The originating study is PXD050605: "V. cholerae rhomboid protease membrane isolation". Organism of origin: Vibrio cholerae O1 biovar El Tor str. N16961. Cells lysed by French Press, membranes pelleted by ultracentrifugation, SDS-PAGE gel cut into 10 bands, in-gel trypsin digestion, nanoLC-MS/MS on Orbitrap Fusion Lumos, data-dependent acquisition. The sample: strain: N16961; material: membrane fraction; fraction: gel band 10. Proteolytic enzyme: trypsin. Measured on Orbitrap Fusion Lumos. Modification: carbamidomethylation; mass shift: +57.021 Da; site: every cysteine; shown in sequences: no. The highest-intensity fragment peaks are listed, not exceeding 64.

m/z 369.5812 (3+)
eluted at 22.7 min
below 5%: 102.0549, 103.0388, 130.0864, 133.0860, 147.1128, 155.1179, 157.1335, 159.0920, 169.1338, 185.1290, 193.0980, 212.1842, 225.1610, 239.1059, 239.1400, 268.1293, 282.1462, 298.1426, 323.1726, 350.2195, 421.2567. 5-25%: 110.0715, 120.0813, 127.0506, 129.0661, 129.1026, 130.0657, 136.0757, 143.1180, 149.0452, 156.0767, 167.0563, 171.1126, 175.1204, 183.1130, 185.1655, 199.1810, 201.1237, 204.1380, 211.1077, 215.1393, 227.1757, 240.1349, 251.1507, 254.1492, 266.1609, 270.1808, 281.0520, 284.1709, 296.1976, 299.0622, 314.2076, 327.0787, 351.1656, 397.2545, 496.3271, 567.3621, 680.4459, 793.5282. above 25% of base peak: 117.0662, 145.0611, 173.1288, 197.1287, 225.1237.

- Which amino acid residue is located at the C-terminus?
  Lysine, written K.

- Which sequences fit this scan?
  - LSLLLAVLHK (prob. 99%)

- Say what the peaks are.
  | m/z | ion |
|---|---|
| 110.07 | immonium H |
| 129.10 | y1-H2O |
| 130.09 | y1-NH3 |
| 147.11 | y1 |
| 173.13 | a2 |
| 183.11 | b2-H2O |
| 201.12 | b2 |
| 266.16 | y2-H2O |
| 284.17 | y2 |
| 296.20 | b3-H2O |
| 314.21 | b3 |
| 350.22 | internal VLH |
| 397.25 | y3 |
| 421.26 | internal AVLH |
| 496.33 | y4 |
| 567.36 | y5 |
| 680.45 | y6 |
| 793.53 | y7 |

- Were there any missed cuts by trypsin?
  Zero.

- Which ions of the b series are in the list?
  b2 and b3.

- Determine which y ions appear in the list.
  y1, y2, y3, y4, y5, y6 and y7.

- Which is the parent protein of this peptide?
  DNA repair protein RadA (radA, Q9KPM4), residues 337 to 346.